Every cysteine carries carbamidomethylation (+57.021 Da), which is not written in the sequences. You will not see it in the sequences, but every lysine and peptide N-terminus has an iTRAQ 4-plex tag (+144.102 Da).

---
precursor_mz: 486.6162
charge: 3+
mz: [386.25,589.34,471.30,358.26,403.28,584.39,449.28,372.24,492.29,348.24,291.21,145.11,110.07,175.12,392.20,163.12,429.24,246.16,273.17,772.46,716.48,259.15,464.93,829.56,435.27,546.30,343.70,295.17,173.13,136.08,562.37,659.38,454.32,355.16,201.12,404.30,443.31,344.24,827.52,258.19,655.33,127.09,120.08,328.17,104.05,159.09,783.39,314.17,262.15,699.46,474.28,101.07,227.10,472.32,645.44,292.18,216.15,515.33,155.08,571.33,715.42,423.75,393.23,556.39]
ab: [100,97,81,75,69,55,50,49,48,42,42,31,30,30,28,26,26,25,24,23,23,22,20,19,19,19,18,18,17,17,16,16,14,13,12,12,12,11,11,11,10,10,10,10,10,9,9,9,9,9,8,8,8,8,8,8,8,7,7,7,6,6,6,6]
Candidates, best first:
1. NIVLMGPPGSGK (0.99)
Modifications: only the fixed ones
Explained intensity: 40%
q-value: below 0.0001
Protein: Threonine synthase-like 1 (Thnsl1, Q8BH55)
Observed mass: 1456.827 Da
Fragment annotation: y1 291.21; y2 348.24; y3 435.27; y4 492.29; y5 589.34; y5²⁺ 295.17; y6²⁺ 343.70; b1 259.15; b2 372.24; b3 471.30; b4 584.39; b5 715.42; y4-H2O 474.28; y5-H2O 571.33; a2 344.24; a3 443.31; a4 556.39; M immonium 104.05; intact tag 145.11

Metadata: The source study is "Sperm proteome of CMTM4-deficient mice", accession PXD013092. organism=Mus musculus. Conditions of this sample: material: sperm; itraq mix: Cmtm4 knockout and wild type. Protease: trypsin. MS/MS acquired on Q Exactive.